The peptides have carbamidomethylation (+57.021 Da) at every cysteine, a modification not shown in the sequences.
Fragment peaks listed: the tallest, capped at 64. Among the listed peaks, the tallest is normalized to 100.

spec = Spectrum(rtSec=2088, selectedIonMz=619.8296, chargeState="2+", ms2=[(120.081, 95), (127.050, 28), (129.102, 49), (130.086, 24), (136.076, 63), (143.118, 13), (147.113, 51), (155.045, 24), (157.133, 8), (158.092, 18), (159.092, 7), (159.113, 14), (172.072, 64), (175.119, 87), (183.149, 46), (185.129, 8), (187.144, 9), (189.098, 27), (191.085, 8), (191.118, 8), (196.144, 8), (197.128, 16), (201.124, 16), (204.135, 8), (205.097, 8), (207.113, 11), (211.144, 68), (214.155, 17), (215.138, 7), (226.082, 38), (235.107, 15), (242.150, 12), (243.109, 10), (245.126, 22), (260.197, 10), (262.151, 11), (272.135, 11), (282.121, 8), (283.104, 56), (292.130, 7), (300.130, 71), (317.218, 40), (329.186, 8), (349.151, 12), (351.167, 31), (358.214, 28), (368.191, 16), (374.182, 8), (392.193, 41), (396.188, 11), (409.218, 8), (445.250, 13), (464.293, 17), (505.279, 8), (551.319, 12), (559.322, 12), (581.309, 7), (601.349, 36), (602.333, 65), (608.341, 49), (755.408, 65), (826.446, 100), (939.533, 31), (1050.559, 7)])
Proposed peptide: GNQLAFGSFGIK (0.99)
Chemical formula: C57H87N15O16
Explained intensity: 52%
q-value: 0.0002
Neutral mass: 1237.645 Da
Ions assigned:
  147.113 y(1)
  260.197 y(2)
  317.218 y(3)
  551.319 y(5)
  608.341 y(6)
  755.408 y(7)
  826.446 y(8)
  939.533 y(9)
  172.072 b(2)
  300.130 b(3)
  129.102 y(1)-H2O
  130.086 y(1)-NH3
  1050.559 y(10)-NH3
  155.045 b(2)-NH3
  282.121 b(3)-H2O
  283.104 b(3)-NH3
  396.188 b(4)-NH3
  272.135 a(3)
  157.133 internal LA-CO
  185.129 internal LA
  205.097 internal FG
  207.113 internal SF-CO
  214.155 internal QL-CO
  235.107 internal SF
  242.150 internal QL
  243.109 internal NQ
  292.130 internal FGS
  349.151 internal GSFG
  120.081 imm F

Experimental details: Digestion enzyme: trypsin. Instrument = Q Exactive HF; fragmentation = HCD.